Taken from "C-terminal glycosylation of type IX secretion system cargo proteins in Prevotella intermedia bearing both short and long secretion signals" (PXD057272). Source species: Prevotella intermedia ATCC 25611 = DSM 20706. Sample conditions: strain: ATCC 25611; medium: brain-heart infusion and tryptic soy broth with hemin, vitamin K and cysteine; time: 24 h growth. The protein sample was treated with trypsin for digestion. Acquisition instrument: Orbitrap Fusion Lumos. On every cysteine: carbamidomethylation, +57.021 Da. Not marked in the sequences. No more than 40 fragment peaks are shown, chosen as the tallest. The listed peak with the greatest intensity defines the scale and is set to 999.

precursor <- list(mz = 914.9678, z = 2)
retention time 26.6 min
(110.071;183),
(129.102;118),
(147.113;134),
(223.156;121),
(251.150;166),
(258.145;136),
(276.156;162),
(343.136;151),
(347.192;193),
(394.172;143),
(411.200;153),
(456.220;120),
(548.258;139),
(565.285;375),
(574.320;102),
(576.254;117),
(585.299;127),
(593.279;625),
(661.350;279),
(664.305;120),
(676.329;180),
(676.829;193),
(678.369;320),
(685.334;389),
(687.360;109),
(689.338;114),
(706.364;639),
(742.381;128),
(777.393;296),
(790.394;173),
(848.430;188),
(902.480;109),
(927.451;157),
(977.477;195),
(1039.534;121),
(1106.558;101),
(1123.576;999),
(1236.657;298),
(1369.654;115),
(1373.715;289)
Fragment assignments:
1123.576 → y10
706.364 → b7
593.279 → b6
685.334 → b13++
565.285 → a6
678.369 → a7
1236.657 → y11
777.393 → b15++
1373.715 → y12
661.350 → y6
347.192 → y3
676.829 → b13-H2O++ iso1
110.071 → immonium H
676.329 → b13-H2O++
790.394 → y7
251.150 → internal-LH
276.156 → y2
927.451 → y8
343.136 → b4
258.145 → y2-H2O
147.113 → y1
223.156 → internal-LH-CO
1039.534 → b10
664.305 → internal-PVHESN
456.220 → b5
129.102 → y1-H2O
576.254 → b6-NH3
1369.654 → b13
689.338 → b7-NH3
902.480 → b9
687.360 → y12++
574.320 → y5
Rank 1: GGNNLHLPVHESNIAEK (99%)
Mods: none
Theoretical neutral mass: 1827.9228 Da
Mass error: -0.9 ppm
Matched intensity: 87%
Neutral mass: 1827.921 Da
Stretches of unproven order: G1-N4, P8-V9